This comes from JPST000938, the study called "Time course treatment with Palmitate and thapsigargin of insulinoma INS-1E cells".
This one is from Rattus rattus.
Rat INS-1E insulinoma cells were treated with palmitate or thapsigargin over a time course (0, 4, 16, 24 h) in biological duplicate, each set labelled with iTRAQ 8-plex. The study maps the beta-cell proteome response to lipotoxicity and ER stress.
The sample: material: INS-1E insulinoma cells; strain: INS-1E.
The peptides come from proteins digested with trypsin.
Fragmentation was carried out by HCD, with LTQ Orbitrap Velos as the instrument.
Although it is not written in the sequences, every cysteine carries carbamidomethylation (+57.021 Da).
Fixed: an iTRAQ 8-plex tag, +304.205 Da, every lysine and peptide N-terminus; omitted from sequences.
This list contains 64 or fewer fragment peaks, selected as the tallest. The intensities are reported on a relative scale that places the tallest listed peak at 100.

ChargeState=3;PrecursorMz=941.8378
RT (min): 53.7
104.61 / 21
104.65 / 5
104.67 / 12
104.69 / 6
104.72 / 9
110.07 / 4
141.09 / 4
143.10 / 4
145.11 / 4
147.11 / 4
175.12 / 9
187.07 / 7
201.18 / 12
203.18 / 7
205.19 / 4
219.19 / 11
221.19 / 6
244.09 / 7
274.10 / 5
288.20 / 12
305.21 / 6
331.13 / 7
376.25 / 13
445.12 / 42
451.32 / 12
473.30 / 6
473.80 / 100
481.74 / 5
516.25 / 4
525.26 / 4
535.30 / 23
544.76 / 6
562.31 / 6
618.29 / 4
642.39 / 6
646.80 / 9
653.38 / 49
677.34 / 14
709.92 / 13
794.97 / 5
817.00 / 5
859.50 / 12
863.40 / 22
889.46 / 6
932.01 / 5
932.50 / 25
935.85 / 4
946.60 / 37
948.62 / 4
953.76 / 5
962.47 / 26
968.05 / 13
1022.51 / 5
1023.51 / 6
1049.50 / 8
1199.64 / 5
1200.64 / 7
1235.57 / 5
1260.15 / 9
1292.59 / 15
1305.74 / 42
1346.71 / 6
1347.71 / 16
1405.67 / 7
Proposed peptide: AGEDGEVSGEGLLPFDPKELR, probability 99%
Modified residues: only the fixed ones
Elemental formula: C110[13C]14H199N31[15N]2O41
Monoisotopic mass: 2822.4912 Da
Error: +0.1 ppm
Intensity explained: 56%
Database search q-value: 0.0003
Order not shown by the fragments: G2-E3, G5-E6, P14-D16, P17-E19
Peak annotations:
- y5++, 473.80
- y8++, 653.38
- y8, 1305.74
- y5, 946.60
- b7, 962.47
- b6, 863.40
- b11, 1292.59
- b4, 677.34
- b1, 376.25
- y9++, 709.92
- y12++, 859.50
- y2, 288.20
- y1, 175.12
- b19-NH3++, 1260.15
- b8, 1049.50
- internal SGEG, 331.13
- internal GEG, 244.09
- internal GE, 187.07
- b12, 1405.67
- whole tag, 305.21
- b3, 562.31
- y11++, 794.97
- b10, 1235.57
- internal SGE, 274.10